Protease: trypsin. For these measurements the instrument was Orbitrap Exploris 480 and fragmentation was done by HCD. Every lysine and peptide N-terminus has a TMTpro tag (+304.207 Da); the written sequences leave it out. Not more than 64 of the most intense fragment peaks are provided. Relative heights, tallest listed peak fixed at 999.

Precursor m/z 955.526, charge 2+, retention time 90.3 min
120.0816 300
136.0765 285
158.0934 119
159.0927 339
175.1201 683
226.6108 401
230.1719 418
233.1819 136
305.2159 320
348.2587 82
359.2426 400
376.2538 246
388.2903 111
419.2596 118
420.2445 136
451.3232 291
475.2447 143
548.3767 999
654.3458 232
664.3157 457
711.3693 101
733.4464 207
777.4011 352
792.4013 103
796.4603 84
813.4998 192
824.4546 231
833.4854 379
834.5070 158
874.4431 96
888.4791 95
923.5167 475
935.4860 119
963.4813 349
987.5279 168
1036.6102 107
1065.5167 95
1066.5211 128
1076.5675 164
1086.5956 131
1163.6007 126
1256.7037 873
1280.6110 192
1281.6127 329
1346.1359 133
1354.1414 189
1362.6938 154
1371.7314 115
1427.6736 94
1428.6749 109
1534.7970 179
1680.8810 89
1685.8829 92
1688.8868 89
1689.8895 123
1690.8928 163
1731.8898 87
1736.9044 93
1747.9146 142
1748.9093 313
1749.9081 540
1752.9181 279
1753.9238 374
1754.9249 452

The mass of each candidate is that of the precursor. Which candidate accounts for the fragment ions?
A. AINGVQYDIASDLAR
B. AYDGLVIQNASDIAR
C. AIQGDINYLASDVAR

AYDGLVIQNASDIAR, option B. b and y ions matched to peaks: 5 for A, 14 for B and 3 for C.

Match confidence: near certain
Fragment ions: 136.0765 imm. Y, 158.0934 y1-17, 175.1201 y1, 305.2159 cleaved tag, 348.2587 a1, 359.2426 y3, 376.2538 b1, 654.3458 b3, 711.3693 b4, 796.4603 a5, 824.4546 b5, 874.4431 y8, 923.5167 b6, 987.5279 y9, 1036.6102 b7, 1086.5956 y10, 1256.7037 y12, 1371.7314 y13, 1534.7970 y14